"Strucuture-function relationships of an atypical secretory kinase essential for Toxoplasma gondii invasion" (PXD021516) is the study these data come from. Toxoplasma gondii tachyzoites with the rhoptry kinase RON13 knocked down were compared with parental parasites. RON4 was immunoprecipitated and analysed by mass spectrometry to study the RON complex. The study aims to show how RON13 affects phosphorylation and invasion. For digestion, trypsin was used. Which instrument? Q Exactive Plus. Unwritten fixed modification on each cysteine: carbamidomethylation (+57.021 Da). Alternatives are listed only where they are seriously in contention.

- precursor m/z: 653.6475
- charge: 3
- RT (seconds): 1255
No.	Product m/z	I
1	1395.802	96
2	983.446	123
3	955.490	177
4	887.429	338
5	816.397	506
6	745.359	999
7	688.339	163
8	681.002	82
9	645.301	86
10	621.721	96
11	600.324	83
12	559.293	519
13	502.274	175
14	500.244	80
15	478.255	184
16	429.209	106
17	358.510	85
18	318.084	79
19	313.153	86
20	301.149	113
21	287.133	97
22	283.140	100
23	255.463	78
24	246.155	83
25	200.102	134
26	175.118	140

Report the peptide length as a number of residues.
24 residues.

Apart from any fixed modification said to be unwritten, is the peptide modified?
Negative.

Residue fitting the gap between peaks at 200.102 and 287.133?
The gap is 87.031, which matches serine (S), residue mass 87.032.

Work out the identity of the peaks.
y1 = 175.118, b2 = 200.102, y2 = 246.155, b3 = 287.133, SAAA internal = 301.149, b5 = 429.209, b6 = 500.244, y5 = 502.274, y6 = 559.293, y7 = 688.339, y8 = 745.359, y9 = 816.397, y10 = 887.429, b13-H2O = 983.446

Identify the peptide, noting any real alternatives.
AQSAAAVGGSGGSAAAGEGQGAAR, 0.99

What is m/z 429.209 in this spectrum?
Assignment for m/z 429.209: b5, i.e. the first 5 residues (AQSAA), charge 1+.

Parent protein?
MIF4G domain-containing protein (TGGT1_269180, S7WKZ1), residues 1403 to 1426.

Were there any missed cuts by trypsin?
The peptide contains none.

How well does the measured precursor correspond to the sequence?
Since the calculated m/z is 653.6473, the error works out to +0.2 ppm.